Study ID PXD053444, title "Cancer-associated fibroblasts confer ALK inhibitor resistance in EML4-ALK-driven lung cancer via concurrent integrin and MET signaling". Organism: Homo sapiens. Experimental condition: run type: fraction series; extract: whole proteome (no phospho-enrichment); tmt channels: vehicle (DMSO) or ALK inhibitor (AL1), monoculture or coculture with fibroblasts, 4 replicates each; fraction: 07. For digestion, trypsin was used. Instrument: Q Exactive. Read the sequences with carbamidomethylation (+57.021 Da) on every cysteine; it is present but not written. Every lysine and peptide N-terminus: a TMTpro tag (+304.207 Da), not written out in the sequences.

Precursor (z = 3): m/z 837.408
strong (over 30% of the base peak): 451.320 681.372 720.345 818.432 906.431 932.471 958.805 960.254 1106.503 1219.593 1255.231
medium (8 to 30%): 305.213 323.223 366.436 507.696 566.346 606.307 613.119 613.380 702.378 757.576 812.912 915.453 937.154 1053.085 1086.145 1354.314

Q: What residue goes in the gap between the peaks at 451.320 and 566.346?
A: Subtraction gives 115.026, which matches the residue mass of aspartate (D) (115.027).

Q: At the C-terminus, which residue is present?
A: It is lysine (K).

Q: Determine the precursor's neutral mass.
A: Applying (m/z − 1.00728) × 3 yields 2509.202 Da.

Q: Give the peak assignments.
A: 305.213 (intact tag) | 451.320 (y1) | 566.346 (y2) | 606.307 (b3) | 681.372 (y3) | 720.345 (b4) | 818.432 (y4) | 906.431 (b5) | 915.453 (y5-NH3) | 932.471 (y5) | 1106.503 (b7) | 1219.593 (b8)

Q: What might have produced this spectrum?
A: GEDNWAELMEVNHDDK
Chance of being right: 99%
Lower-ranked matches: none